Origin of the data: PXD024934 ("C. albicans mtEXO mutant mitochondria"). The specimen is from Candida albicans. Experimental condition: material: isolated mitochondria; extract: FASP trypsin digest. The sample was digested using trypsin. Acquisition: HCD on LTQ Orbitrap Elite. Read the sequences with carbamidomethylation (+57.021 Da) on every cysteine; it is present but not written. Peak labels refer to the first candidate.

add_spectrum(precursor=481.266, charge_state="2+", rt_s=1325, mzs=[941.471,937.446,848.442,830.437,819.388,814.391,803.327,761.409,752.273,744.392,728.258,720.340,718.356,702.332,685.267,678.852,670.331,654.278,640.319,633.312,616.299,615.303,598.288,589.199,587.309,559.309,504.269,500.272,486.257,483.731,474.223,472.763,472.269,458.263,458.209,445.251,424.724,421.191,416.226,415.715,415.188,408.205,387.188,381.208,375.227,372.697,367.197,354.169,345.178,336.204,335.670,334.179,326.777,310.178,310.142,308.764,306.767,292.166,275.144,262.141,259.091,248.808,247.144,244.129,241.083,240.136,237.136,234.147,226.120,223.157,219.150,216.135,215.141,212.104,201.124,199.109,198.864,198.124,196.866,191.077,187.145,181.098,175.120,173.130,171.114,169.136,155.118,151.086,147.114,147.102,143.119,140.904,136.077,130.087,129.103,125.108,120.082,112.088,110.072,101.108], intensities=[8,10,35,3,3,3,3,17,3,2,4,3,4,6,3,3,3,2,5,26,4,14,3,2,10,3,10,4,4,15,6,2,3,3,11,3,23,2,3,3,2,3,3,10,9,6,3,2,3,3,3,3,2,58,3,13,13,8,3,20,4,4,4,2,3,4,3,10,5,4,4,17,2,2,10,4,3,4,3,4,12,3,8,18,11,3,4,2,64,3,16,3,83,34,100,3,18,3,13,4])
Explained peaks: immonium K 101.11; y1-H2O 129.10; y1-NH3 130.09; y1 147.11; a2 173.13; b2 201.12; y2-H2O 244.13; y2 262.14; int SKE 345.18; y6-NH3^2+ 372.70; y3 375.23; y6^2+ 381.21; int KEE 387.19; y7-H2O^2+ 415.72; y7^2+ 424.72; b4 458.26; int SKEE 474.22; y4-H2O 486.26; int KEEI 500.27; y4 504.27; a5 559.31; b5 587.31; y5-H2O 615.30; y5 633.31; y6 761.41; y7-H2O 830.44; y7 848.44
Hits:
- LSKEEIDK, 0.99
Mods: none
Molecular formula: C41H72N10O16
Bond coverage: 7 of 7
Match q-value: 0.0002
Species: Candida albicans
Neutral mass: 960.517 Da